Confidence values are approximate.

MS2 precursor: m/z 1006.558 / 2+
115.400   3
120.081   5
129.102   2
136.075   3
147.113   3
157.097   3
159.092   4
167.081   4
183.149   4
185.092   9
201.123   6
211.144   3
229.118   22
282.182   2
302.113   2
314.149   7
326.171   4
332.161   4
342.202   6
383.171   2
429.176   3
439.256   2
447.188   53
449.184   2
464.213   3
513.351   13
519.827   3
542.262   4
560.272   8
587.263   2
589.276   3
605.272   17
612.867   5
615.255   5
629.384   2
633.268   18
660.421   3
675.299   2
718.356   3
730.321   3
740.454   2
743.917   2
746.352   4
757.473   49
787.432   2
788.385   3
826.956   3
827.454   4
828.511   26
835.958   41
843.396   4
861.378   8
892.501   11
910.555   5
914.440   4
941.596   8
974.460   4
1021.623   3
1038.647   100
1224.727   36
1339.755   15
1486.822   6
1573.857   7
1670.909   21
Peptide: IDIPSFDWPIAPFPRLK
Estimated confidence: 99%
Lower-ranked matches: none close
Modifications: none
Molecular formula: C99H146N22O23
Calculated monoisotopic mass: 2011.0931 Da
Matched intensity: 86%
Neutral mass: 2011.101 Da
Order not shown by the fragments: I1-D2, P14-L16
Assigned peaks: 120.081 [immonium F] | 129.102 [y1-H2O+] | 147.113 [y1+] | 157.097 [int. PS-CO] | 159.092 [immonium W] | 167.081 [int. PS-H2O] | 183.149 [int. IP-CO] | 185.092 [int. PS] | 201.123 [a2+] | 211.144 [int. IP] | 229.118 [b2+] | 282.182 [int. PIA] | 302.113 [int. DW] | 314.149 [int. PSF-H2O] | 326.171 [int. DIP] | 332.161 [int. PSF] | 342.202 [b3+] | 439.256 [b4+] | 447.188 [int. PSFD] | 449.184 [int. FDW] | 513.351 [y4+] | 519.827 [y9++] | 612.867 [y10++] | 633.268 [int. PSFDW] | 660.421 [y5+] | 730.321 [int. PSFDWP] | 743.917 [y12++] | 757.473 [y6+] | 787.432 [y13++] | 788.385 [b7+] | 826.956 [y14-H2O++] | 827.454 [y14-H2O++ M+1] | 828.511 [y7+] | 835.958 [y14++] | 892.501 [y15++] | 941.596 [y8+] | 974.460 [b8+] | 1021.623 [y9-NH3+] | 1038.647 [y9+] | 1224.727 [y10+] | 1339.755 [y11+] | 1486.822 [y12+] | 1573.857 [y13+] | 1670.909 [y14+]

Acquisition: Sample organism: Mus musculus. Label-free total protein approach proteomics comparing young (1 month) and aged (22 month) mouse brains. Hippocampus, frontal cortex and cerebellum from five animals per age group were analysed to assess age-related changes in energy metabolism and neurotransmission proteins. The sample: strain: C57BL/10J; extract: SDS lysate, MED FASP LysC and trypsin digest. Protease: trypsin. Peptides were fragmented with HCD and the spectra were recorded on Q Exactive HF.